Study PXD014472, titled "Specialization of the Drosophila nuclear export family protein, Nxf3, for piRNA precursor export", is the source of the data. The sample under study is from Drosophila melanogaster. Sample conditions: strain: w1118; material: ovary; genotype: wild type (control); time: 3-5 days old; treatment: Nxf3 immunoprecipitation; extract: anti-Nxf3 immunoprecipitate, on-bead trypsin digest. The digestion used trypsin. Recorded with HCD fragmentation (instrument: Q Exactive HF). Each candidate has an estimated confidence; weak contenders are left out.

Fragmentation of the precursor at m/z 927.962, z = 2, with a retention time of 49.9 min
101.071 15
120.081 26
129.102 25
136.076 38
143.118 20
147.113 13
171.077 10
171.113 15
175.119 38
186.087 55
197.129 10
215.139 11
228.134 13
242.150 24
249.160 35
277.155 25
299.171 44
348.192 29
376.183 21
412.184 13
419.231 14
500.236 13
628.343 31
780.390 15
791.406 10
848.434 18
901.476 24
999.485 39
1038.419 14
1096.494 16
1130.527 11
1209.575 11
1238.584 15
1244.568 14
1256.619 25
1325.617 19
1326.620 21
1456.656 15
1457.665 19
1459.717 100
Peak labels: 147.113 (y1 +K); 376.183 (y4 +GGD); 780.390 (y8); 1096.494 (y11 +NSD); 1209.575 (y12 +I); 277.155 (b2 +YI); 348.192 (b3 +A); 419.231 (b4 +A); 129.102 (y1-H2O); 628.343 (b6-H2O); 249.160 (a2); 242.150 (AAV internal); 299.171 (AVQ internal); 101.071 (Imm-Q); 120.081 (Imm-F); 136.076 (Imm-Y)
Proposed sequence: YIAAVQINSDGTFVGGDK, probability 90%
PTMs: none | Formula: C82H127N21O28 | Monoisotopic mass: 1853.9159 Da | Intensity explained: 41% | Bond coverage: 8 of 17 | Stretches of unproven order: Y1-I2, V5-Q6, N8-D10, G11-V14, G15-D17